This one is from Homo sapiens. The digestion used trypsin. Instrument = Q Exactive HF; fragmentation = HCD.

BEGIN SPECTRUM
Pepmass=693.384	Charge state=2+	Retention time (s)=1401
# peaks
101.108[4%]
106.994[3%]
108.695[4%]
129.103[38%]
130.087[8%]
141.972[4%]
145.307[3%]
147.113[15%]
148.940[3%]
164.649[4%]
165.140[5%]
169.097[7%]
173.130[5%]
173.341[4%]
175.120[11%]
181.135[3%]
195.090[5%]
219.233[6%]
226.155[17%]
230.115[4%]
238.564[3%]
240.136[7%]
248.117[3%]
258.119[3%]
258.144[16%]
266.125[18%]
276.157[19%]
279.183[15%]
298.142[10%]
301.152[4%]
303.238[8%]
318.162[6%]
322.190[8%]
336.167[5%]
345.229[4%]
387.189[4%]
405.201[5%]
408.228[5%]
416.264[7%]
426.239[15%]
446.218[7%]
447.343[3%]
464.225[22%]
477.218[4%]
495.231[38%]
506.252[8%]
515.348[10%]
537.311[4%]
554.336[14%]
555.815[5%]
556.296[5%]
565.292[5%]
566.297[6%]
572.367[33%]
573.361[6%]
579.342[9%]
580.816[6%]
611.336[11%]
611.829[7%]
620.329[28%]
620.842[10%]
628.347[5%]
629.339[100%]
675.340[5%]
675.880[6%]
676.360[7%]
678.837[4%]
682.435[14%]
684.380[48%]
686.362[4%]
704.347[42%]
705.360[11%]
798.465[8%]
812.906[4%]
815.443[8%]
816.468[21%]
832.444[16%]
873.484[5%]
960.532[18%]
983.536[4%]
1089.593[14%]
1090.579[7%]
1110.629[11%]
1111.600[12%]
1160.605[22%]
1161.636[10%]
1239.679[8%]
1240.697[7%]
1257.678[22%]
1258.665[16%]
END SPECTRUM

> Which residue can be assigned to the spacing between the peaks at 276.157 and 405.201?
The residue mass of glutamate (E) is 129.043, which matches the gap of 129.044.

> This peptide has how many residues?
Its length is 12 residues.

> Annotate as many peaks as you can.
147.11 -> y1, 276.16 -> y2, 405.20 -> y3, 506.25 -> y4, 704.35 -> y6, 832.44 -> y7, 960.53 -> y8, 1089.59 -> y9, 1160.61 -> y10, 580.82 -> y10++, 1257.68 -> y11, 629.34 -> y11++, 226.16 -> b2, 426.24 -> b4, 554.34 -> b5, 682.44 -> b6, 1110.63 -> b10, 555.82 -> b10++, 1239.68 -> b11, 620.33 -> b11++, 129.10 -> y1-H2O, 130.09 -> y1-NH3, 258.14 -> y2-H2O, 387.19 -> y3-H2O, 279.18 -> b3-H2O, 408.23 -> b4-H2O, 537.31 -> b5-NH3, 611.34 -> b11-H2O++, 611.83 -> b11-NH3++, 101.11 -> a1, 684.38 -> prec-H2O++, 169.10 -> int(PA), 298.14 -> int(PAE)

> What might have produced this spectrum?
KPAEKKPTTEEK (very strong)

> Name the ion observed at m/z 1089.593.
The annotation at m/z 1089.593 is y9, which stands for the last 9 residues (EKKPTTEEK), charge 1+.

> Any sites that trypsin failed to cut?
n = 1; after K5.

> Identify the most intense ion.
The annotation at m/z 629.339 is y11++, which stands for the last 11 residues (PAEKKPTTEEK), charge 2+.